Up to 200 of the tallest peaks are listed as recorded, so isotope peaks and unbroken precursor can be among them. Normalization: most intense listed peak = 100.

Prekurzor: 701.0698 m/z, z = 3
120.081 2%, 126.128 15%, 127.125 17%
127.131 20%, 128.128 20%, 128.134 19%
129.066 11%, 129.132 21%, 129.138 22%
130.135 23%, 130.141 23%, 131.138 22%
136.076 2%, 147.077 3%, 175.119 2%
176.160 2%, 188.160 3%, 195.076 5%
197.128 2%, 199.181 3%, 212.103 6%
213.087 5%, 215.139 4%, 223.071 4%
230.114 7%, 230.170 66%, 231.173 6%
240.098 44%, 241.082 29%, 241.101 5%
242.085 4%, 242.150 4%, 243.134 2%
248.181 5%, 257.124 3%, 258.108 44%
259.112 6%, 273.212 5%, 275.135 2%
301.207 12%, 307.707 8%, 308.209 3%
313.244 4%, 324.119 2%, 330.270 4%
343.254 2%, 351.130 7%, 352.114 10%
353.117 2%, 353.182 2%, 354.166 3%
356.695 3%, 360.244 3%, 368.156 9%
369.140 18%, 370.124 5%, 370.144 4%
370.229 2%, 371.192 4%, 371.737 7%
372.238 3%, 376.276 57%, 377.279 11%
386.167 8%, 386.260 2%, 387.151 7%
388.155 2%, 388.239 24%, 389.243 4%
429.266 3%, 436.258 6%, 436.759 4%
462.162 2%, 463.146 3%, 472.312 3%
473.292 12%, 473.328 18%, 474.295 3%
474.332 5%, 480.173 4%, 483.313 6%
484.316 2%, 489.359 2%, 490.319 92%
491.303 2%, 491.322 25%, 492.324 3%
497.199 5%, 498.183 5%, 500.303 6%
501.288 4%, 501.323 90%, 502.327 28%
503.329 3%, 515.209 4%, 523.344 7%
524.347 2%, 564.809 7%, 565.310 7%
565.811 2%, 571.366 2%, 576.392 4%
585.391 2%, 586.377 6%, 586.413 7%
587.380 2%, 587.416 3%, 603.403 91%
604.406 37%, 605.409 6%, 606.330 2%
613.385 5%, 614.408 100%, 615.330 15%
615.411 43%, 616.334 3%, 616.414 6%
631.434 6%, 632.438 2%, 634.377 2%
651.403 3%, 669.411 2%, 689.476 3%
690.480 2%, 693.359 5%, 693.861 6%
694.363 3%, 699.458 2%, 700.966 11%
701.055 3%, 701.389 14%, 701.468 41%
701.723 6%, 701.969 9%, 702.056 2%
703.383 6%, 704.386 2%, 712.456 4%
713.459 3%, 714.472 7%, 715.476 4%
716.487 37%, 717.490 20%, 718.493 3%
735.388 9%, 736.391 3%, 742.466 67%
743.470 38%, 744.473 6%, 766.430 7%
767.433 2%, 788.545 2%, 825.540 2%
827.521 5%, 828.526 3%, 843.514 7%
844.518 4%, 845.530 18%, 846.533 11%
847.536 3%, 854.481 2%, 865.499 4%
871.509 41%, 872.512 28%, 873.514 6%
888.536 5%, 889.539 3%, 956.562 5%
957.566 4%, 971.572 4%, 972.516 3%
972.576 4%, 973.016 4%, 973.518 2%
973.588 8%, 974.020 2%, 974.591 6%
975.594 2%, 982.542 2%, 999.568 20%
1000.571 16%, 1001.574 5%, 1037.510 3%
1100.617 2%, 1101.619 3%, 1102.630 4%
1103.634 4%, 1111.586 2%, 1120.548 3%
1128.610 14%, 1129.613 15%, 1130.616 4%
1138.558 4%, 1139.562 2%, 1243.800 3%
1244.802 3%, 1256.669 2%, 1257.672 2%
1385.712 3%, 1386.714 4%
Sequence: [TMT6plex]-ASIIQEQEQEILNK[TMT6plex] (99%)
Mods: a TMT 6/10/11-plex tag on the N-terminus and a TMT 6/10/11-plex tag on K14; Formula: C86[13C]8H159N21[15N]2O30; Calculated monoisotopic mass: 2100.1832 Da; Precursor mass error: +2.1 ppm; Share of listed intensity explained: 78%; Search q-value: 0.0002; Measured neutral mass: 2100.188 Da; Stretches of unproven order: none
Ion assignments: b4 at 614.408 | y2 at 490.319 | y3 at 603.403 | b3 at 501.323 | b5 at 742.466 | tag ion at 230.170 | y1 at 376.276 | internal QE-H2O at 240.098 | internal QE at 258.108 | b4 isotope at 615.411 | b6 at 871.509 | b5 isotope at 743.470 | y4 at 716.487 | y3 isotope at 604.406 | b6 isotope at 872.512 | b3 isotope at 502.327 | y2 isotope at 491.322 | b2 at 388.239 | tag reporter at 130.135 | tag reporter at 130.141 | tag reporter at 129.138 | tag reporter at 131.138 | tag reporter at 129.132 | tag reporter at 127.131 | y4 isotope at 717.490 | tag reporter at 128.128 | b7 at 999.568 | tag reporter at 128.134 | internal EQE-H2O at 369.140 | y5 at 845.530 | a3 at 473.328 | tag reporter at 127.125 | b7 isotope at 1000.571 | tag reporter at 126.128 | b8 isotope at 1129.613 | b8 at 1128.610 | y2-NH3 at 473.292 | b1 at 301.207 | y5 isotope at 846.533 | y1 isotope at 377.279 | y10-H2O²⁺ at 735.388 | internal QEQ-H2O at 368.156 | y6 at 973.588 | internal QEQ at 386.167 | a5 at 714.472 | a6 at 843.514 | internal QE-CO at 230.114 | a4 at 586.413 | internal EQE at 387.151 | b4 2nd isotope at 616.414 | b5 2nd isotope at 744.473 | b3-H2O at 483.313 | y6 isotope at 974.591 | internal QE isotope at 259.112 | tag ion isotope at 231.173 | b6 2nd isotope at 873.514 | y3-NH3 at 586.377 | y3 2nd isotope at 605.409 | internal QE-H2O isotope at 241.101 | a3 isotope at 474.332 | y6-NH3 at 956.562 | b7 2nd isotope at 1001.574 | a1 at 273.212 | y5-H2O at 827.521 | y7 at 1102.630 | a6 isotope at 844.518 | a5 isotope at 715.476 | internal IQ at 242.150 | b2 isotope at 389.243 | internal IQE at 371.192 | b8 2nd isotope at 1130.616 | y6-NH3 isotope at 957.566 | internal EI-CO at 215.139 | y7 isotope at 1103.634 | a7 at 971.572 | internal QEQE at 515.209 | internal EQE-H2O isotope at 370.144 | a7 isotope at 972.576 | b10 isotope at 1386.714 | b3 2nd isotope at 503.329 | y2-NH3 isotope at 474.295 | y2 2nd isotope at 492.324 | y4 2nd isotope at 718.493 | a4 isotope at 587.416 | y5-H2O isotope at 828.526 | y5 2nd isotope at 847.536 | b10 at 1385.712 | a8 isotope at 1101.619 | y2-H2O at 472.312 | a2 at 360.244 | a8 at 1100.617 | y4-NH3 at 699.458 | b9 isotope at 1257.672 | b9 at 1256.669 | b6-NH3 at 854.481 | y3-H2O at 585.391 | y3-NH3 isotope at 587.380 | b8-NH3 at 1111.586 | internal EI at 243.134 | internal EQE isotope at 388.155 | b2-H2O at 370.229 | b7-NH3 at 982.542 | y6 2nd isotope at 975.594 | internal IQE-H2O at 353.182 | b3-H2O isotope at 484.316

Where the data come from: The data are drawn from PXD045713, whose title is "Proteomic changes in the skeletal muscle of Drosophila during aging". Species of origin: Drosophila melanogaster. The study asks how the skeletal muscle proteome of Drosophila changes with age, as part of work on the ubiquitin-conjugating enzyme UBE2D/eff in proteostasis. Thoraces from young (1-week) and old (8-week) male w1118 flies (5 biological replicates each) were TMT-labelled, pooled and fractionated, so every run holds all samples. Sample details: run type: fraction series; strain: w1118; material: thorax (skeletal muscle), male; mixed conditions: age 1 week and 8 weeks; fraction: 12. Cleaved with trypsin. Fragmentation by HCD; spectra measured on Orbitrap Fusion.